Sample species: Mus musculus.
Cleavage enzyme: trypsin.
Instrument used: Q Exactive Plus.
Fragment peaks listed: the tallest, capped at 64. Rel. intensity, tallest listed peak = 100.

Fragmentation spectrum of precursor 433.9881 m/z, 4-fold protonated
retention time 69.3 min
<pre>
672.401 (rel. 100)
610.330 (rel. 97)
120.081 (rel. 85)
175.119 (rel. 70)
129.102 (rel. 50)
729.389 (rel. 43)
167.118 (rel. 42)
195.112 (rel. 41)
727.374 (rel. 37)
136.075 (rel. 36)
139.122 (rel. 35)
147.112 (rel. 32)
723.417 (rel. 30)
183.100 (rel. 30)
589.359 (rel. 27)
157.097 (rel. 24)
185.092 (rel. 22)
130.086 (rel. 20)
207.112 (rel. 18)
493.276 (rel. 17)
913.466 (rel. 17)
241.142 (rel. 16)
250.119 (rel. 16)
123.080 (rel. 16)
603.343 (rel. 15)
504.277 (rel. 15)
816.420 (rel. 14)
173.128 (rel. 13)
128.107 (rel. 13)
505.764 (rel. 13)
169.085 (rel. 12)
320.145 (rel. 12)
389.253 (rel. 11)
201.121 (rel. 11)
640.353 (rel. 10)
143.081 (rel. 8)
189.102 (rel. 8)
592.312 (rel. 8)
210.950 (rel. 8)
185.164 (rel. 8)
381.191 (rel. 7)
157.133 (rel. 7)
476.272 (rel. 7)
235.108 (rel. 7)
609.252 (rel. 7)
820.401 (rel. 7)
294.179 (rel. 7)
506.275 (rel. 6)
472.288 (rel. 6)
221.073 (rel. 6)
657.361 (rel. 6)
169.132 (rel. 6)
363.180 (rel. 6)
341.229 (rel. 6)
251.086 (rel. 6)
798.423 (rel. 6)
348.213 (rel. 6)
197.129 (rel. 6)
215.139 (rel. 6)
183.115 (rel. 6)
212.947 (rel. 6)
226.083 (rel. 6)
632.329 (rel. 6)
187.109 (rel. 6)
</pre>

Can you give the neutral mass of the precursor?
1731.923 Da, calculated as (m/z − 1.00728) × 4.

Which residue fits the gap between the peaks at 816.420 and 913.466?
For a gap of 97.046, the match is proline (P), with residue mass 97.053.

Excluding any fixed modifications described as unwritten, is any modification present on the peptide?
None to report.

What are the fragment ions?
| m/z | ion |
|---|---|
| 175.12 | y1 |
| 632.33 | y5 |
| 729.39 | y6 |
| 816.42 | y7 |
| 913.47 | y8 |
| 505.76 | y9(2+) |
| 341.23 | b3 |
| 610.33 | b6 |
| 723.42 | b7 |
| 167.12 | b2-H2O |
| 592.31 | b6-H2O |
| 157.13 | a2 |
| 609.25 | internal PPSPDD |

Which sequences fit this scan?
ALRPGDLPPSPDDVKR (99%)